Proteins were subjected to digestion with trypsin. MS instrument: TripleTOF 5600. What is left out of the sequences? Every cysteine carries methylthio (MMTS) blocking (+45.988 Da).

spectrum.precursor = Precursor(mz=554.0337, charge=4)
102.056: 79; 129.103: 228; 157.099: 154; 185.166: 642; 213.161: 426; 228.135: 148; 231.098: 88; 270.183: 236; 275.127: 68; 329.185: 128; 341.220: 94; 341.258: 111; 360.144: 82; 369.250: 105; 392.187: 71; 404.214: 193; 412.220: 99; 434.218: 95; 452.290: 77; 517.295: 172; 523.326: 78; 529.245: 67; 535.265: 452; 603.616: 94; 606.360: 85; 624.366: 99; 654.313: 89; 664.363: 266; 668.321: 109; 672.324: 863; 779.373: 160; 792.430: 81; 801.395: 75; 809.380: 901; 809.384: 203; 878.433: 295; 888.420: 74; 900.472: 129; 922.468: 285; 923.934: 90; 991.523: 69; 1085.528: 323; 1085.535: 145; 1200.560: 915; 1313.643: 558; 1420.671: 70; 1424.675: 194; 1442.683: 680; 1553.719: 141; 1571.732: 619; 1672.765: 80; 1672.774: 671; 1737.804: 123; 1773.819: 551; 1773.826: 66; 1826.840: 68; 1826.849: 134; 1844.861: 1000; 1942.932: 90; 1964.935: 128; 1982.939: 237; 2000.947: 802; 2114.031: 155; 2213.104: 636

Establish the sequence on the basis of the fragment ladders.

Precursor: m/z 554.0337; charge: 4+; neutral mass: 2212.106 Da.

Stepping through the y ions from the C-terminus, beginning from water plus a proton (19.018):
y? 434.218: +415.200 = residues left unassigned
y? 535.265: +101.047 = T
y? 672.324: +137.059 = H
y? 809.384: +137.060 = H
y? 922.468: +113.084 = L/I
y? 1085.528: +163.060 = Y
y? 1200.560: +115.032 = D
y? 1313.643: +113.083 = L/I
y? 1442.683: +129.040 = E
y? 1571.732: +129.049 = E
y? 1672.774: +101.042 = T
y? 1773.826: +101.052 = T
y? 1844.861: +71.035 = A
y? 2000.947: +156.086 = a gap (could be R, or G + V, in either order)
y? 2114.031: +113.084 = L/I
Last y ion to MH+: 99.08 = V

The b ions, taken from the N-terminus, build up from a proton (1.007):
b2 213.161: +212.154 = a gap (could be L/I + V, in either order)
b3 270.183: +57.022 = G
b4 369.250: +99.067 = V
b? 900.472: +531.222 = residues left unassigned

These steps get as far as VLGVATTEELDYLHHT<gap 415.200>, leaving the gaps open. Read L as L or I.

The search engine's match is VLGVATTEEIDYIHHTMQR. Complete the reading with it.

Gap 415.200 -> MQR (415.200)
Whole peptide: calculated 2212.095 Da, measured 2212.106.

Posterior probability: 0.99
Annotation: 434.218: y3+; 535.265: y4+; 672.324: y5+; 809.384: y6+; 922.468: y7+; 1085.528: y8+; 1200.560: y9+; 1313.643: y10+; 1442.683: y11+; 1571.732: y12+; 1672.774: y13+; 1773.826: y14+; 1844.861: y15+; 2000.947: y17+; 2114.031: y18+; 213.161: b2+; 270.183: b3+; 369.250: b4+; 900.472: b9+; 654.313: y5-H2O+; 1424.675: y11-H2O+; 1553.719: y12-H2O+; 1826.849: y15-H2O+; 1982.939: y17-H2O+; 523.326: b6-H2O+; 624.366: b7-H2O+; 185.166: a2+; 341.258: a4+; 2213.104: p+; 129.103: internal GV-CO; 157.099: internal GV; 228.135: internal GVA; 231.098: internal TE; 275.127: internal HH; 329.185: internal GVAT; 341.220: internal LGVA; 360.144: internal TEE; 392.187: internal IDY; 529.245: internal DYIH; 102.056: immonium E